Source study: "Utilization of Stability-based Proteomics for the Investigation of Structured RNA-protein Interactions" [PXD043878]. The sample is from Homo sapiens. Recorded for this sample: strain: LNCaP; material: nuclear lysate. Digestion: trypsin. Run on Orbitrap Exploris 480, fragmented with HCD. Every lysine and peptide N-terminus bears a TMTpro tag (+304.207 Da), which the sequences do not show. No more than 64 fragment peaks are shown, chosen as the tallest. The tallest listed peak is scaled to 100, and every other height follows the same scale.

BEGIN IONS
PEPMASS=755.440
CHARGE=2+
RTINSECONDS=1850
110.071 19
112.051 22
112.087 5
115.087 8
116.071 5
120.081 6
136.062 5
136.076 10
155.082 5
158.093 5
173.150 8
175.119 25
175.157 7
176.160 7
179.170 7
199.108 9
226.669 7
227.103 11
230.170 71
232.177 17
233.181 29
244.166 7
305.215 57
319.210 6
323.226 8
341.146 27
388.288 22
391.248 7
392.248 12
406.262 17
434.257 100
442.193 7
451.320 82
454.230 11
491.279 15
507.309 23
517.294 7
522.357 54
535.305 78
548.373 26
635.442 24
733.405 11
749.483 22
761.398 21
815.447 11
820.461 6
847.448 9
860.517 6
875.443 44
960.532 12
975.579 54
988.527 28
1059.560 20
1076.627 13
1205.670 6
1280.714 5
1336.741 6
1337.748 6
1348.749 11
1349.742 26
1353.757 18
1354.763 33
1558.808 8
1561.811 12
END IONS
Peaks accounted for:
y1 +K	451.320
y2 +A	522.357
y3 +L	635.442
y4 +N	749.483
y6 +PE	975.579
y7 +T	1076.627
b1 +E	434.257
b2 +T	535.305
b4 +PE	761.398
b5 +N	875.443
b6 +L	988.527
b7 +A	1059.560
y5-H2O	860.517
b2-H2O	517.294
a1	406.262
a2	507.309
a4	733.405
a5	847.448
a6	960.532
int TP	199.108
int PE	227.103
int PEN	341.146
int TPEN	442.193
int PENL	454.230
whole tag	305.215
Top hit: ETPENLAK (prob. 0.99)
Calculated mass: 1508.8696 Da
Share of listed intensity explained: 59%
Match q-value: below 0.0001
Protein's organism: Homo sapiens
Residues the ladder does not order: P3-E4